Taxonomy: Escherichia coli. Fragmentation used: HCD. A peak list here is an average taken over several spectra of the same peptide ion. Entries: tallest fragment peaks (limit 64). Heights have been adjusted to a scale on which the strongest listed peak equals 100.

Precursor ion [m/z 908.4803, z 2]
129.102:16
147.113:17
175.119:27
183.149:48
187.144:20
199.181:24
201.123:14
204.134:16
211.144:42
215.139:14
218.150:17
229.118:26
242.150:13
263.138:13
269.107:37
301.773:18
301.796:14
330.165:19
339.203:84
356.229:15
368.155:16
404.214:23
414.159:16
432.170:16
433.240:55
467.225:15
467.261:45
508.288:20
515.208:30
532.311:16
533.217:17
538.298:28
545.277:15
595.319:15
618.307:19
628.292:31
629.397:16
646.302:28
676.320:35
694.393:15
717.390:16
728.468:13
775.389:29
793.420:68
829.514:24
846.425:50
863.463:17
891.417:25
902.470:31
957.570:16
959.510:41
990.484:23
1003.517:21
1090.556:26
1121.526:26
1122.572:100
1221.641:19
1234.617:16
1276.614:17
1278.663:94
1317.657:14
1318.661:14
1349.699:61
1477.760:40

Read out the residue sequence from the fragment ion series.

With m/z 908.4803 and charge 2+, the precursor has a neutral mass of 1814.946 Da.

The y series goes from the C-terminus, and its starting value is water plus a proton (19.018):
y1 175.119: +156.101 = R
y ion 545.277: +370.158 = a stretch of undetermined residues
y ion 676.320: +131.043 = M
y ion 775.389: +99.069 = V
y ion 846.425: +71.036 = A
y ion 959.510: +113.085 = L/I
y ion 1122.572: +163.062 = Y
y ion 1221.641: +99.069 = V
y ion 1278.663: +57.022 = G
y ion 1349.699: +71.036 = A
y ion 1477.760: +128.061 = Q
Last y ion to whole peptide (MH+): 338.19 = a stretch of undetermined residues

With a proton (1.007) as the starting point, the b ladder from the N-terminus reads:
b2 211.144: +210.137 = a gap that may be L/I + P (this step gives no order)
b3 339.203: +128.059 = Q
b4 467.261: +128.058 = Q
b5 538.298: +71.037 = A
b6 595.319: +57.021 = G
b7 694.393: +99.074 = V

These singly charged ions give only part of the sequence: (210.137 Da)QQAGVYLAVM(370.158 Da)R. L = Leu or Ile.

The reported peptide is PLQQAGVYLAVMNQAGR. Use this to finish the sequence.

Gap 210.137 -> PL (210.137)
Gap 370.158 -> NQAG (370.160)
The whole peptide comes to 1814.946 Da, against 1814.946 measured.

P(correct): 0.99
Assignments:
175.12	y1
183.15	a2
211.14	b2
242.15	internal LQ
263.14	internal VY
339.20	b3
433.24	internal GVYL
467.26	b4
538.30	b5
545.28	y5
595.32	b6
676.32	y6
694.39	b7
775.39	y7
846.43	y8
959.51	y9
1122.57	y10
1221.64	y11
1278.66	y12
1349.70	y13
1477.76	y14